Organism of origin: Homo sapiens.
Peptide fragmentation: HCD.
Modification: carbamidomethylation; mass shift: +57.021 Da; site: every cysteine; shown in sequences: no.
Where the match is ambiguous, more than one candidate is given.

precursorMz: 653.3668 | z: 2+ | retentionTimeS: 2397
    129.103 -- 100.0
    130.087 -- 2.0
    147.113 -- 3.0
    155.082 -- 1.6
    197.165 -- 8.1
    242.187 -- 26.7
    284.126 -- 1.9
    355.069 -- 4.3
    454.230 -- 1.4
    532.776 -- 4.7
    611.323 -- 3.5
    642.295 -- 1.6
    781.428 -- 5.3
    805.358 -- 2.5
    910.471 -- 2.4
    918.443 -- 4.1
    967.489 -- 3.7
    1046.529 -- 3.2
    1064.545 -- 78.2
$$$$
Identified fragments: 129.10 y1-H2O, 130.09 y1-NH3, 147.11 y1, 155.08 int. PG, 242.19 b2, 284.13 int. PGE, 454.23 int. PGEGL, 532.78 y10++, 611.32 y5, 781.43 y7, 910.47 y8, 967.49 y9, 1046.53 b10, 1064.55 y10
Peptide: IKPGEGLGMYIK
Estimated confidence: 99%
Modified residues: none | Calculated mass: 1304.7162 Da | Precursor error: +2.1 ppm | Cleavages seen: 7 of 11 | Order taken from the database: I1-K2, G6-L7, G8-Y10